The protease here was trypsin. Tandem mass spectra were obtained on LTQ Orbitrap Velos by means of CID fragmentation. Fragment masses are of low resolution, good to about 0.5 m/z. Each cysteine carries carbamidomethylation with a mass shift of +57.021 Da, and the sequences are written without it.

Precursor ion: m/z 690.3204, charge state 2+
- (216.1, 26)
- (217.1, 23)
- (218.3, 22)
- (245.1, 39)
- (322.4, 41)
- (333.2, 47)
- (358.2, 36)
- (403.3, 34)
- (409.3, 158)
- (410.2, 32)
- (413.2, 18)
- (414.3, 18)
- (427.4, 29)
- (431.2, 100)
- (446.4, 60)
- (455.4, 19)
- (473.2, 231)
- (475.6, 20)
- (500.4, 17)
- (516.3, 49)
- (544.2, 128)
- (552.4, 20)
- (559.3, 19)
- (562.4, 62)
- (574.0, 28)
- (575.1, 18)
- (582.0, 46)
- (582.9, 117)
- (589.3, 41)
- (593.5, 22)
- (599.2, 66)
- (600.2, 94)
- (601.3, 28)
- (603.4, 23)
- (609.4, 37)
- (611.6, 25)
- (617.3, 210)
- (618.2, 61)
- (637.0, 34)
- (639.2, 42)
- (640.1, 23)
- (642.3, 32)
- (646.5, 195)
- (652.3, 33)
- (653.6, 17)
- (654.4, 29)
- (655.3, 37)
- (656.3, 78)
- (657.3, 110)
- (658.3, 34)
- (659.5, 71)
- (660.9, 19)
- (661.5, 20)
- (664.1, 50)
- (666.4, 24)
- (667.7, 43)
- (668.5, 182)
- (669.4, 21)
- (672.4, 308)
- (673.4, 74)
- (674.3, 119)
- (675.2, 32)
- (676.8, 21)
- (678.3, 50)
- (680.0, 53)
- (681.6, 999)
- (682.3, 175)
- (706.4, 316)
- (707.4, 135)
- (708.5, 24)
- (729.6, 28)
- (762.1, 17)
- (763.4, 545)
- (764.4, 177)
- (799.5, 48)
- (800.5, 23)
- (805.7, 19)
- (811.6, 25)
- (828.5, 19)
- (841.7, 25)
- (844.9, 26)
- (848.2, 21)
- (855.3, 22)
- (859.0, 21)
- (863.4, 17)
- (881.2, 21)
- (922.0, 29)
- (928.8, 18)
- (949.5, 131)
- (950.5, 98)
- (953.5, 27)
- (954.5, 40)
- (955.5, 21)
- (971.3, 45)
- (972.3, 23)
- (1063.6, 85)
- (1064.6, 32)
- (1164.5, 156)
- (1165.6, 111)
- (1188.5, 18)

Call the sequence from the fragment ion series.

Precursor m/z = 690.3204, charge = 2+, neutral mass = 1378.626 Da.

Stepping through the y ions from the C-terminus, beginning from water plus a proton (19.018):
y2 322.4: +303.4 = a gap that could be F + R, or M(+15.99) + R
y3 409.3: +86.9 = S
y(n) 552.4: +143.1 = residues left unassigned
y(n) 609.4: +57.0 = G
y(n) 706.4: +97.0 = P
y(n) 763.4: +57.0 = G
y(n) 949.5: +186.1 = W
y(n) 1063.6: +114.1 = N
y(n) 1164.5: +100.9 = T
MH+ - last y ion: 215.1 = a gap that could be K/Q + S, or N + T

b series | from N-terminus | start H+ (1.007):
b2 216.1: +215.1 = a gap that could be K/Q + S, or N + T
b4 431.2: +215.1 = a gap that could be K/Q + S, or N + T
b5 617.3: +186.1 = W
b6 674.3: +57.0 = G

The steps fix <215.1>TNWGPG<143.1>S<303.4>, where a mass stands for residues that they leave open.

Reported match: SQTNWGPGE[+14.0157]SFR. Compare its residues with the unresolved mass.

SQ weighs 215.091, for the gap of 215.1.
E[+14.0157] weighs 143.058, for the gap of 143.1.
FR weighs 303.170, for the gap of 303.4.
Its calculated mass is 1378.627 Da, and the precursor gives 1378.626.

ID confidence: 0.90
Marked peaks: [(322.4, "y2+"), (409.3, "y3+"), (552.4, "y4+"), (609.4, "y5+"), (706.4, "y6+"), (763.4, "y7+"), (949.5, "y8+"), (1063.6, "y9+"), (1164.5, "y10+"), (582.9, "y10++"), (216.1, "b2+"), (431.2, "b4+"), (617.3, "b5+"), (674.3, "b6+"), (413.2, "b4-H2O+"), (599.2, "b5-H2O+"), (600.2, "b5-NH3+"), (656.3, "b6-H2O+"), (657.3, "b6-NH3+"), (953.5, "b9-H2O+"), (954.5, "b9-NH3+"), (1188.5, "b11-NH3+"), (589.3, "a5+"), (681.6, "parent-H2O++"), (410.2, "y3+ iso1"), (601.3, "b5-NH3+ iso1"), (618.2, "b5+ iso1"), (658.3, "b6-NH3+ iso1"), (675.2, "b6+ iso1"), (707.4, "y6+ iso1"), (764.4, "y7+ iso1"), (950.5, "y8+ iso1"), (955.5, "b9-NH3+ iso1"), (1064.6, "y9+ iso1"), (1165.6, "y10+ iso1")]